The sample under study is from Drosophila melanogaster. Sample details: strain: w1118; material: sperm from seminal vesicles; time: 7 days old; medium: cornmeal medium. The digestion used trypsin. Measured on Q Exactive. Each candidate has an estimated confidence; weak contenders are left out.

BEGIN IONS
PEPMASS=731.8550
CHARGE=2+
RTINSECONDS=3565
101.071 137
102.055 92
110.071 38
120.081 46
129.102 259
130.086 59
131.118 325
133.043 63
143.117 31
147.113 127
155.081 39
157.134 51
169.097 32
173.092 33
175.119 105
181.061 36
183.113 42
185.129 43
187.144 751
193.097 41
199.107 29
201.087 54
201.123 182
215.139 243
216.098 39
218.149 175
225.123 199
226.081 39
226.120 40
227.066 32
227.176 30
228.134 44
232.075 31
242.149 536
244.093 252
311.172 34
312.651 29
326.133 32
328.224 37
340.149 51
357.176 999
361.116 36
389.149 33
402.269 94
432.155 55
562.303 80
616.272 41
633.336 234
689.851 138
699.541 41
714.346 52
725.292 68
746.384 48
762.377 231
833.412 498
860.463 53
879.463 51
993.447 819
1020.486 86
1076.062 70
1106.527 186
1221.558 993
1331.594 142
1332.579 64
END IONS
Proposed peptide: IQDIC[Carbamidomethyl]AEAC[Carbamidomethyl]ALAK
Confidence in the match: 0.99
Modified residues: carbamidomethylation on C5 and carbamidomethylation on C9
Chemical formula: C60H103N17O21S2
Precursor mass error: -0.1 ppm
Intensity explained: 72%
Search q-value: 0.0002
Observed mass: 1461.695 Da
Residues whose order the peaks leave open: I1-Q2, A10-L11
Fragment annotation: y1 at 147.113, y2 at 218.149, y4 at 402.269, y5 at 562.303, y6 at 633.336, y7 at 762.377, y8 at 833.412, y9 at 993.447, y10 at 1106.527, y11 at 1221.558, b2 at 242.149, b3 at 357.176, y1-H2O at 129.102, y1-NH3 at 130.086, y2-NH3 at 201.123, y12-H2O at 1331.594, y12-NH3 at 1332.579, b2-NH3 at 225.123, b3-NH3 at 340.149, internal-AL-CO at 157.134, internal-AE-CO at 173.092, internal-AL at 185.129, internal-AE at 201.087, internal-QD-CO at 216.098, internal-C[Carbamidomethyl]A at 232.075, internal-QD at 244.093, internal-C[Carbamidomethyl]AE at 361.116, internal-DIC[Carbamidomethyl] at 389.149, internal-C[Carbamidomethyl]AEA at 432.155, Imm-Q at 101.071, Imm-E at 102.055, Imm-C(cam) at 133.043